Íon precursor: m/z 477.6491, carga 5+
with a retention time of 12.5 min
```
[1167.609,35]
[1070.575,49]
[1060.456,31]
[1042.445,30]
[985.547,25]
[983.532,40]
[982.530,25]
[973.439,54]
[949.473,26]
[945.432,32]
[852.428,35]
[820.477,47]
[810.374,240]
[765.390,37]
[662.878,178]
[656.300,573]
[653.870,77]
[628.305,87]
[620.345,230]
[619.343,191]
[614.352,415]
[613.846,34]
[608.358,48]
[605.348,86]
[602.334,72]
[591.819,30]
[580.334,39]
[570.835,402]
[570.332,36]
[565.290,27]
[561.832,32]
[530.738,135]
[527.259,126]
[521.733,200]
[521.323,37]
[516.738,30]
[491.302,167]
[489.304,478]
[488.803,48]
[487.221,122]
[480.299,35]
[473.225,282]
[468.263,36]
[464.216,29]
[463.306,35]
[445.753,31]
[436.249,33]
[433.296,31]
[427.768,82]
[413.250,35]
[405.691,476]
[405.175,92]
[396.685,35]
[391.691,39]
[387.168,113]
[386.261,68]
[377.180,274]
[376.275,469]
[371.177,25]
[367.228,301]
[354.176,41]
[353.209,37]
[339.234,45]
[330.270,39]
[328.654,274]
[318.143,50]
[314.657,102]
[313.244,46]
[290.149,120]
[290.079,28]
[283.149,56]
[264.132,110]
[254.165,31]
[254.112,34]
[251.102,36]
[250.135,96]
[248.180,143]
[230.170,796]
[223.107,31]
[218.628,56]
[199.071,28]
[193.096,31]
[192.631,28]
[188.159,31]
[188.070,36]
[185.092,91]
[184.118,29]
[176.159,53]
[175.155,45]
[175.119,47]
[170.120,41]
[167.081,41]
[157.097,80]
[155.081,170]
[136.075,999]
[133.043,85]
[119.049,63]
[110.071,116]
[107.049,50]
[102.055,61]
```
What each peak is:
  376.28 y1 +K(+229.16)
  491.30 y2 +D
  620.35 y3 +E
  489.30 y4^2 +K(+229.16)
  570.84 y5^2 +Y
  614.35 y6^2 +S
  662.88 y7^2 +P
  367.23 b1 +(+229.16)-H
  184.12 b1^2
  527.26 b2 +C(+57.02)
  264.13 b2^2
  656.30 b3 +E
  328.65 b3^2
  377.18 b4^2 +P
  810.37 b5 +G
  405.69 b5^2
  973.44 b6 +Y
  487.22 b6^2
  530.74 b7^2 +S
  602.33 y3-H2O
  480.30 y4-H2O^2
  561.83 y5-H2O^2
  605.35 y6-H2O^2
  653.87 y7-H2O^2
  396.69 b5-H2O^2
  521.73 b7-H2O^2
  339.23 a1
  628.31 a3
  155.08 PG internal
  157.10 SP-CO internal
  167.08 SP-H2O internal
  185.09 SP internal
  223.11 YS-CO internal
  251.10 YS internal
  290.08 C(+57.02)E internal
  318.14 PGY internal
  405.18 PGYS internal
  521.32 YK(+229.16) internal
  608.36 SYK(+229.16) internal
  102.06 imm. E
  110.07 imm. H
  133.04 imm. C(cam)
  136.08 imm. Y
  230.17 tag ion
Leading candidate: (+229.16)-HC(+57.02)EPGYSPSYK(+229.16)EDK(+229.16)
ID confidence: 0.99
Next best: nothing close
Modified residues: a TMT 6/10/11-plex tag on the N-terminus, carbamidomethylation on C2, a TMT 6/10/11-plex tag on K11 and a TMT 6/10/11-plex tag on K14 | Elemental formula: C97[13C]12H165N22[15N]3O32S | Intensity explained: 74% | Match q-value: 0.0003 | Observed mass: 2383.209 Da

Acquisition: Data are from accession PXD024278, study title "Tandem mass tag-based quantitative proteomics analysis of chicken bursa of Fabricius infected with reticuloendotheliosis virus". Species sampled: Gallus gallus. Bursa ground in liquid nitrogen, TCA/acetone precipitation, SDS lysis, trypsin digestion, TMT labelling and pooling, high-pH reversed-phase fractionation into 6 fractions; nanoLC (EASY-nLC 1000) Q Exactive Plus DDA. Sample conditions: strain: specific-pathogen-free chicken; material: bursa of Fabricius; fraction: 8. Digestion enzyme: trypsin. Instrument used: Q Exactive Plus. Fragmentation used: HCD.